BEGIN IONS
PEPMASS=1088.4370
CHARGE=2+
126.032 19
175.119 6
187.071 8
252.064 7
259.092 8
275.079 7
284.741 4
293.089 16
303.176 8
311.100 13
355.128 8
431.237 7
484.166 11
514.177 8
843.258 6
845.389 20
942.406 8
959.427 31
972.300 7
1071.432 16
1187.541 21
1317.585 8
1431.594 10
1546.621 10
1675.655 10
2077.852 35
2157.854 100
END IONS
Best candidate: QGGEEEDDEVENGNNEQQR
Conf.: firm, 99%
Next best: n/a
Modifications: none; Formula: C82H126N28O42; Theoretical neutral mass: 2174.8584 Da; Matched intensity: 47%; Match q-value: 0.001; Organism: Exaiptasia diaphana; Measured neutral mass: 2174.859 Da
What each peak is: 175.119 (y1), 303.176 (y2), 431.237 (y3), 845.389 (y7), 959.427 (y8), 1187.541 (y10), 1431.594 (y12), 1546.621 (y13), 1675.655 (y14), 942.406 (y8-NH3), 1071.432 (y9-NH3), 355.128 (b4-NH3), 484.166 (b5-NH3), 843.258 (b8-NH3), 972.300 (b9-NH3), 187.071 (int. GE), 259.092 (int. EE)

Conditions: Source species: Exaiptasia diaphana. Experimental condition: material: whole anemones; extract: TiO2 phosphopeptide enrichment after high pH fractionation. Protease for the digest: trypsin. Peaks come from MaxQuant's processed lists, in which most multiply charged fragments are given as 1+.